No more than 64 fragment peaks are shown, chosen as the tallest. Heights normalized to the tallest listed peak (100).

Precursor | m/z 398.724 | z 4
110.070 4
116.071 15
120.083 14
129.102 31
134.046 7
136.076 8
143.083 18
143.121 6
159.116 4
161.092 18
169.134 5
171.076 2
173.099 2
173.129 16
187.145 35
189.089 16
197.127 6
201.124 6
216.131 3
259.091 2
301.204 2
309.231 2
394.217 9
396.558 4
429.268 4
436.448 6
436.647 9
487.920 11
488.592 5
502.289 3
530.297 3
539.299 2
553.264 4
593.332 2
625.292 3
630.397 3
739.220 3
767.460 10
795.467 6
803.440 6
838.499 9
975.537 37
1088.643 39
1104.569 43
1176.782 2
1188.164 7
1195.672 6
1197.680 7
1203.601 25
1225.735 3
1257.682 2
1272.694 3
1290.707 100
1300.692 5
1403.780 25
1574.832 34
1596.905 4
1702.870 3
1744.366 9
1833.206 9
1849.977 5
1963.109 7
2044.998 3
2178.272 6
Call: STLSDLHAHKLRVD (0.99)
Modified residues: none
Formula: C68H114N22O22
Bond coverage: 7 of 13
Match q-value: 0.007
Observed mass: 1590.867 Da
Residues the ladder does not order: S1-T2, S4-D5, L6-H7, K10-V13
Explained peaks: 1290.707 -> y11; 1088.643 -> y9; 1403.780 -> y12; 161.092 -> a2; 189.089 -> b2; 173.129 -> internal LS-CO; 767.460 -> y6; 838.499 -> y7; 394.217 -> precursor-H2O⁴⁺; 134.046 -> y1; 201.124 -> internal LS; 110.070 -> imm H; 1272.694 -> y11-H2O; 630.397 -> y5; 171.076 -> b2-H2O; 593.332 -> b11-H2O²⁺

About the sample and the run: Organism of origin: Ictidomys tridecemlineatus. The workflow contained no protease digestion step. The spectra were recorded on Xevo G2-S QTof.